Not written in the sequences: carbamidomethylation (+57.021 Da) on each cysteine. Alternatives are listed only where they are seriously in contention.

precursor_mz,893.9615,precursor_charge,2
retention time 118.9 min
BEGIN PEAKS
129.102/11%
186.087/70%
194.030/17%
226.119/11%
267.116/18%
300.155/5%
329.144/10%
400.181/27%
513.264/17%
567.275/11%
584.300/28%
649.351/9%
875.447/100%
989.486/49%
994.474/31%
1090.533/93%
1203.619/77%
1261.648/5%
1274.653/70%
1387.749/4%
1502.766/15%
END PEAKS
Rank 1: ANVDLALTNPETSSVQK
Confidence: 0.99
Other possibilities: none close
Formula: C75H127N21O29
Calculated monoisotopic mass: 1785.9109 Da
Error: -1.3 ppm
Share of listed intensity explained: 88%
Bond coverage: 9 of 16
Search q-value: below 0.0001
Neutral mass: 1785.908 Da
Order not fixed by the main ion series: A1-N2, P10-E11, T12-K17
What each peak is: 129.102 = y1-H2O; 186.087 = b2; 300.155 = internal-DLA; 329.144 = internal-NVD; 400.181 = b4; 513.264 = b5; 567.275 = b6-NH3; 584.300 = b6; 649.351 = y6; 875.447 = y8; 989.486 = y9; 1090.533 = y10; 1203.619 = y11; 1274.653 = y12; 1387.749 = y13; 1502.766 = y14

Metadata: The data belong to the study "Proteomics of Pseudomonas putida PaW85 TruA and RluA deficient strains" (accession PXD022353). The sample was sourced from Pseudomonas putida KT2440. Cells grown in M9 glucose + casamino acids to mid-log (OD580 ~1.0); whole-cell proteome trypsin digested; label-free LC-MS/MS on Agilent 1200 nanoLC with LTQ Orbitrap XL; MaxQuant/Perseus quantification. Sample conditions: strain: PaW85 (KT2440 isogenic); material: whole cells; genotype: wild type; medium: M9 glucose + casamino acids; time: mid-log phase. The protein sample was treated with trypsin for digestion. MS used: LTQ Orbitrap XL.